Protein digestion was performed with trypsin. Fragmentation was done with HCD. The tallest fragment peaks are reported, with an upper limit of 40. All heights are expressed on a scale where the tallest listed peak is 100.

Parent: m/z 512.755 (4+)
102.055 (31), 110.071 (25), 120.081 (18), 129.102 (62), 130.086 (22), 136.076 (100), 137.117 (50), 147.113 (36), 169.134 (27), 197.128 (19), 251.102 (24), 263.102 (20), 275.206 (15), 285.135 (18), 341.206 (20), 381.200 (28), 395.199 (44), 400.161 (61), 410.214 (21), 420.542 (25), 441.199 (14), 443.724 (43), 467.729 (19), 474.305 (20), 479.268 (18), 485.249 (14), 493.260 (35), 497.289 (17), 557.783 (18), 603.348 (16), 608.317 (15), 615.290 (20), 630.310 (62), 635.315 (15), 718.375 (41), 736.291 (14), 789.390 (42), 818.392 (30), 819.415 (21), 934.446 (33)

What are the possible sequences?
- RKPDYEPVEN[Deamidated]TDEAQKK: 0.99

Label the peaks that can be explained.
102.06 -> immonium E | 129.10 -> y1-H2O | 130.09 -> y1-NH3 | 136.08 -> immonium Y | 147.11 -> y1 | 169.13 -> internal-PV-CO | 197.13 -> internal-PV | 275.21 -> y2 | 395.20 -> b6^2+ | 410.21 -> y7^2+ | 420.54 -> y11^3+ | 441.20 -> internal-PVEN[Deamidated] | 443.72 -> b7^2+ | 467.73 -> y8^2+ | 474.31 -> y4 | 479.27 -> b4-H2O | 493.26 -> b8^2+ | 497.29 -> b4 | 557.78 -> b9^2+ | 603.35 -> y5 | 615.29 -> b10^2+ | 630.31 -> y11^2+ | 718.38 -> y6 | 789.39 -> b6 | 819.42 -> y7 | 934.45 -> y8